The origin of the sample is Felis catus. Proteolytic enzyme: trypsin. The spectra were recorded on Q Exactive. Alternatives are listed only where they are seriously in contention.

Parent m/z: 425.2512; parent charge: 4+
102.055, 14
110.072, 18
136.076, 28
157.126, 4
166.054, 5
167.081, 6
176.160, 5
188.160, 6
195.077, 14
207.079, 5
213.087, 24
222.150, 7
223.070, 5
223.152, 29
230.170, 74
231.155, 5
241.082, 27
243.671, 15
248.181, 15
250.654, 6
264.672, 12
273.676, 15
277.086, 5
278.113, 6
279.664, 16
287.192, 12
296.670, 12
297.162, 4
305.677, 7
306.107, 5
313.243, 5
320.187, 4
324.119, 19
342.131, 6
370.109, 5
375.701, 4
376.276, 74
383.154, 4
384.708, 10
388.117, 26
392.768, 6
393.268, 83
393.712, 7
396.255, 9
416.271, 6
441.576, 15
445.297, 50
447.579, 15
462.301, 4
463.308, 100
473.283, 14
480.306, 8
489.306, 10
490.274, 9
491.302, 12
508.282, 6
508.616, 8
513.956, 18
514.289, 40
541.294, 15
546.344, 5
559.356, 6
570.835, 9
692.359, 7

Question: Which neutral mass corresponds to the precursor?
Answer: 1696.976 Da, which is the difference m/z − 1.00728 multiplied by 4.

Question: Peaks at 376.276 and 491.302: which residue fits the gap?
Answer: Gap 115.026: aspartate (D), residue mass 115.027.

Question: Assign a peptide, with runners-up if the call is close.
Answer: [+229.1629]-GRDYEK[+229.1629]DK[+229.1629]
Conf.: 0.99

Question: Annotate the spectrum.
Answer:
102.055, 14 imm. E
110.072, 18 ?
136.076, 28 imm. Y
157.126, 4 ?
166.054, 5 ?
167.081, 6 ?
176.160, 5 ?
188.160, 6 ?
195.077, 14 ?
207.079, 5 ?
213.087, 24 ?
222.150, 7 b2(2+)
223.070, 5 ?
223.152, 29 ?
230.170, 74 intact tag
231.155, 5 ?
241.082, 27 ?
243.671, 15 ?
248.181, 15 ?
250.654, 6 ?
264.672, 12 ?
273.676, 15 ?
277.086, 5 ?
278.113, 6 ?
279.664, 16 b3(2+)
287.192, 12 b1
296.670, 12 ?
297.162, 4 ?
305.677, 7 ?
306.107, 5 ?
313.243, 5 ?
320.187, 4 ?
324.119, 19 ?
342.131, 6 ?
370.109, 5 ?
375.701, 4 ?
376.276, 74 y1
383.154, 4 ?
384.708, 10 ?
388.117, 26 ?
392.768, 6 ?
393.268, 83 ?
393.712, 7 ?
396.255, 9 ?
416.271, 6 y3-17(2+)
441.576, 15 b7(3+)
445.297, 50 ?
447.579, 15 ?
462.301, 4 ?
463.308, 100 ?
473.283, 14 ?
480.306, 8 ?
489.306, 10 y4(2+)
490.274, 9 ?
491.302, 12 y2
508.282, 6 ?
508.616, 8 ?
513.956, 18 ?
514.289, 40 ?
541.294, 15 b3-17
546.344, 5 ?
559.356, 6 ?
570.835, 9 y5(2+)
692.359, 7 ?

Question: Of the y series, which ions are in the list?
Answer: y1, y2, y4 and y5.

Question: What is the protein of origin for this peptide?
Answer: Vitamin D-binding protein (GC, Q3MHN5, Bos taurus), residues 20 to 27; it is shared, with other genes numbering 1.

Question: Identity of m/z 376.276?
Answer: The peak at m/z 376.276 belongs to y1, i.e. the last residue (K), charge 1+.

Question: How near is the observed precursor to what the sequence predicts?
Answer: The deviation from the calculated m/z of 425.2502 is +2.4 ppm.